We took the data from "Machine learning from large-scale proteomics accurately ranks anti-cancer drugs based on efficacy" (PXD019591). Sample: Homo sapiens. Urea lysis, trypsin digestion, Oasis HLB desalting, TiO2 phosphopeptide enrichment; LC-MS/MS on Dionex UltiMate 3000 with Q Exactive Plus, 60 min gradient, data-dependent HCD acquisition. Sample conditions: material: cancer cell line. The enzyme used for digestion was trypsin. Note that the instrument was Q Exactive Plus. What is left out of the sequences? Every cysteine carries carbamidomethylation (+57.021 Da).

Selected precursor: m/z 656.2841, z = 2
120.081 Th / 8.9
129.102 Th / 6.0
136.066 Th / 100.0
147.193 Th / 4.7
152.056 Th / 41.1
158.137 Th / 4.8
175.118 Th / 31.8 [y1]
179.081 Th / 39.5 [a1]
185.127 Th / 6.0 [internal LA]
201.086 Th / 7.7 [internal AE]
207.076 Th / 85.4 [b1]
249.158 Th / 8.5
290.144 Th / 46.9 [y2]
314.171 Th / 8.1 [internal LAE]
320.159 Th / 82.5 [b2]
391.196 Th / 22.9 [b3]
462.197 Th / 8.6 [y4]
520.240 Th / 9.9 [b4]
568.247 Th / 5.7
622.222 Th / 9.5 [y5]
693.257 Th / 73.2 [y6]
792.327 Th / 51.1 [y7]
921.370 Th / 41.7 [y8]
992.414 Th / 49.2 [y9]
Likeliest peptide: (carb)-YLAEVACGDDR
Chance of being right: 90%
Modifications: carbamylation on the N-terminus
Elemental formula: C53H82N16O21S
Calculated mass: 1310.5561 Da
Mass error: -1.9 ppm
Intensity explained: 76%
Bonds covered: 9 of 10
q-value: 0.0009
Protein's organism: Homo sapiens
Precursor neutral mass: 1310.554 Da
Stretches of unproven order: G8-D9